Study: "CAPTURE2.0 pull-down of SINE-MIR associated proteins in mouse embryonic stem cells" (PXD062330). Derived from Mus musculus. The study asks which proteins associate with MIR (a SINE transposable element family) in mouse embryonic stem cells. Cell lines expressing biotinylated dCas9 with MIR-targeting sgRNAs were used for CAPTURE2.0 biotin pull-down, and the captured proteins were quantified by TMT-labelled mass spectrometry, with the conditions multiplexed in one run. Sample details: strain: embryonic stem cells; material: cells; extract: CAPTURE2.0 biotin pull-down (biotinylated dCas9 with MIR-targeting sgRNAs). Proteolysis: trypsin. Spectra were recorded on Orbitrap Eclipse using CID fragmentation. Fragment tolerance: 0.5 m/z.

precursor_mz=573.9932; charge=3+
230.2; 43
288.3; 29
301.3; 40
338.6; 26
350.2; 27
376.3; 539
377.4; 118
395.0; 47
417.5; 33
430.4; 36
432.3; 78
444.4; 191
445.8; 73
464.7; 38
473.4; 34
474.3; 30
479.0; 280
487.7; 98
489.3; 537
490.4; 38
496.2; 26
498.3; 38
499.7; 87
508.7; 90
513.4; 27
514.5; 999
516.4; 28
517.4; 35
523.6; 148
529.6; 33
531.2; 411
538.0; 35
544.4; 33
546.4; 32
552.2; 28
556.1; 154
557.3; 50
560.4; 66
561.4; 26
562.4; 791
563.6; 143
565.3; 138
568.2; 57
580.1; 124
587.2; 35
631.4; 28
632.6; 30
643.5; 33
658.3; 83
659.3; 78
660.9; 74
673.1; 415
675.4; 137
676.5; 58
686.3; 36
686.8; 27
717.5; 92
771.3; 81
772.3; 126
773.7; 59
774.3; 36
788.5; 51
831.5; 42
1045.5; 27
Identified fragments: 376.3 [y1]; 562.4 [y2]; 675.4 [y3]; 516.4 [y7^2+]; 788.5 [b6]; 444.4 [b7^2+]; 487.7 [b8^2+]; 1045.5 [b9]; 523.6 [b9^2+]; 580.1 [b10^2+]; 673.1 [b11^2+]; 544.4 [y2-H2O]; 479.0 [b8-H2O^2+]; 514.5 [b9-H2O^2+]; 377.4 [y1 iso1]; 563.6 [y2 iso1]; 676.5 [y3 iso1]
Candidates:
  [TMT6plex]-DASDAVVSAIWK[TMT6plex] (confident, 98%)
Chemical formula: C72[13C]8H128N16[15N]2O23
Theoretical neutral mass: 1718.9609 Da
Matched intensity: 56%
Bond coverage: 7 of 11
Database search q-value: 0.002
Stretches of unproven order: D1-A5